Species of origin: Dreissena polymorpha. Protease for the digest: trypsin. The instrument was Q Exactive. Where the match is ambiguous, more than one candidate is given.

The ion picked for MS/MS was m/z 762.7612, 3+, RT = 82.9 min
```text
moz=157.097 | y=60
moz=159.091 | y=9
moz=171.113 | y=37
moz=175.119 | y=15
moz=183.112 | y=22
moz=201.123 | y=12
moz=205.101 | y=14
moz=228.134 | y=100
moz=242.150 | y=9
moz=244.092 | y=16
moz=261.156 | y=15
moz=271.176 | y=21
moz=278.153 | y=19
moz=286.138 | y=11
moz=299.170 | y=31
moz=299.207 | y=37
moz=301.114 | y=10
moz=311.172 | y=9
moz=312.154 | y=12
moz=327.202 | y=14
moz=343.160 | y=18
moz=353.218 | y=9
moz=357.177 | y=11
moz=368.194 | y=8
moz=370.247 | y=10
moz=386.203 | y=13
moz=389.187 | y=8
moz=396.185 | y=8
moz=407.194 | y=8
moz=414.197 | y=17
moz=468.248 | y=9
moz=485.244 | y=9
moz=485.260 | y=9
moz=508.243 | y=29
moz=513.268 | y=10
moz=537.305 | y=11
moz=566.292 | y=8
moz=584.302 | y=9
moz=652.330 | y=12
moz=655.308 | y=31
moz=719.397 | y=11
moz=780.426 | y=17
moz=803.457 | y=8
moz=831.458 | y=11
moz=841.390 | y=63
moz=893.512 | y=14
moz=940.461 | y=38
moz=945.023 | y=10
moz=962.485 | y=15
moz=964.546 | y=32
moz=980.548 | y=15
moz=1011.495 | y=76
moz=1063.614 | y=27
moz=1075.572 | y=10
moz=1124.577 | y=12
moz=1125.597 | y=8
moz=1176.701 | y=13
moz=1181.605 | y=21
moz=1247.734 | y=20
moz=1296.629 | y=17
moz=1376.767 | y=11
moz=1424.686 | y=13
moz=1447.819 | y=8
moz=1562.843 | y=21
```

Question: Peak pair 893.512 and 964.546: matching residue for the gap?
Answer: The separation is 71.034, consistent with alanine (A) at residue mass 71.037.

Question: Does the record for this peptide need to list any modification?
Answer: No modification to report.

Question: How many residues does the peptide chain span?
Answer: Residues: 23.

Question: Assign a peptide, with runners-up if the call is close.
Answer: VAGVAGGLVDAEALVALKDYLNK (99%)

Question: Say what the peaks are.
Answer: 171.113: b2, 228.134: b3, 261.156: y2, 286.138: int VDA, 299.170: int AGVA, 299.207: a4, 327.202: b4, 537.305: y4, 652.330: y5, 780.426: y6, 831.458: y15^2, 893.512: y7, 945.023: y18^2, 964.546: y8, 980.548: y19^2, 1063.614: y9, 1176.701: y10, 1247.734: y11, 1376.767: y12, 1447.819: y13, 1562.843: y14
Likely interfering peptide: VGADGLAVWFTEMK, 2+, precursor 762.38. Ions: 157.097: b2, 278.153: y2, 343.160: b4, 407.194: y3, 508.243: y4, 513.268: b6, 584.302: b7, 655.308: y5, 841.390: y6, 940.461: y7, 1011.495: y8, 1124.577: y9, 1181.605: y10, 1296.629: y11, 1424.686: y13